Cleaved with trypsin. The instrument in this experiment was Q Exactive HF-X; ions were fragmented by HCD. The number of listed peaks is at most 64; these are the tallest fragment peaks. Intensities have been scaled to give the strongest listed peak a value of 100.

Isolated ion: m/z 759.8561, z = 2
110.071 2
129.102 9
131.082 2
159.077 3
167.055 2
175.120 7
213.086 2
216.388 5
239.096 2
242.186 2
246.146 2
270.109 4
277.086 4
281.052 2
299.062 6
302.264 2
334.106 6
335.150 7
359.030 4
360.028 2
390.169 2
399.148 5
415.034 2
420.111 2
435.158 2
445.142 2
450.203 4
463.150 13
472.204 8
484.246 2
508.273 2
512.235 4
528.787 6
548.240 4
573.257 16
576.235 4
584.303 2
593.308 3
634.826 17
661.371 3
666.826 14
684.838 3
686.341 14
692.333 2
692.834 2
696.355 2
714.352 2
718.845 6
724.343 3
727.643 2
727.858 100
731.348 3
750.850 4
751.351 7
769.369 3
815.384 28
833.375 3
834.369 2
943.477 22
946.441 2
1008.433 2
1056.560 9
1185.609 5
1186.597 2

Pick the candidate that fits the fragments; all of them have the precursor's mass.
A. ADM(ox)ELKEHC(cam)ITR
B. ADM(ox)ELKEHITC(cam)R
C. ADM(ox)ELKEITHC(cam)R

The answer is ADM(ox)ELKEITHC(cam)R, option C. Per candidate, the matched b and y ions number 14 for A, 15 for B and 17 for C.

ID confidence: 99%
Annotation: y1 (175.120) | y2 (335.150) | y3 (472.204) | y4 (573.257) | y5 (686.341) | y6 (815.384) | y7 (943.477) | y8 (1056.560) | y8^2 (528.787) | y9 (1185.609) | y9^2 (593.308) | y10^2 (666.826) | y11^2 (724.343) | b3 (334.106) | b4 (463.150) | b5 (576.235) | b7 (833.375) | y9-H2O^2 (584.303) | y10-CH4SO^2 (634.826) | b3-CH4SO (270.109) | b4-H2O (445.142) | b5-CH4SO (512.235) | b7-CH4SO (769.369) | a2 (159.077) | a4 (435.158) | a5 (548.240) | p-CH4SO^2 (727.858) | p-H2O^2 (750.850) | p-NH3^2 (751.351) | int(LK) (242.186) | int(M(ox)E) (277.086) | int(M(ox)EL) (390.169) | int(THC(cam)) (399.148) | H immonium (110.071)